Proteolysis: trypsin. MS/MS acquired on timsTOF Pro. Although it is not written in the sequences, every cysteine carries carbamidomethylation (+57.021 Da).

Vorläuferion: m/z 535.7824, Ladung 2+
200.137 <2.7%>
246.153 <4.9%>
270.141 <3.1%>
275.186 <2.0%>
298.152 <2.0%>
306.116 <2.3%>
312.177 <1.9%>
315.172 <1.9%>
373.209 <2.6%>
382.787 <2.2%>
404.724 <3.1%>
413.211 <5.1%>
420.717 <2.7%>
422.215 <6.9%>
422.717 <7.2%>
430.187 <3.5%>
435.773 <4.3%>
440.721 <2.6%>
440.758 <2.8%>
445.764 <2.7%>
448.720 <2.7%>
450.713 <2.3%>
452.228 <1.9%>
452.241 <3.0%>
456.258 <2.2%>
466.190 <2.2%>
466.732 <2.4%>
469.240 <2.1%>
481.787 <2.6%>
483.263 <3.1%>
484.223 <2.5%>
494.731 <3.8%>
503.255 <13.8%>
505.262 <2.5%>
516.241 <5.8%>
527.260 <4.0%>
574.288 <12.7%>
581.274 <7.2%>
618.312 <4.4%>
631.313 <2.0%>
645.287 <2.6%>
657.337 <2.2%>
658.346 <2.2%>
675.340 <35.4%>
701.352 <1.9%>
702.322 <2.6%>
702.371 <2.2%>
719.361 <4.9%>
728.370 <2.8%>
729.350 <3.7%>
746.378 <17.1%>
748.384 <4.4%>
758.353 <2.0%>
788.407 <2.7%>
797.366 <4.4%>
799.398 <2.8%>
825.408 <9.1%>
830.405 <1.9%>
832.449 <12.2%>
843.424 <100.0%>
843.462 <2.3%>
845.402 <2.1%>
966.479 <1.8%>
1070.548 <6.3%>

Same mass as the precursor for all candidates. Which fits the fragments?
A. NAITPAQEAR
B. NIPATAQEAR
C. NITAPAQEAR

Option B.

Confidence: 0.99
Annotation: a2+ 200.137; y2+ 246.153; internal PAT 270.141; y8-H2O++ 413.211; y8++ 422.215; y8++ isotope 422.717; internal TAQE 430.187; internal PATAQ 469.240; y4+ 503.255; p-NH3++ 527.260; y5+ 574.288; y6-H2O+ 657.337; y6+ 675.340; y7-H2O+ 728.370; y7-NH3+ 729.350; y7+ 746.378; b8+ 825.408; y8+ 843.424; p+ 1070.548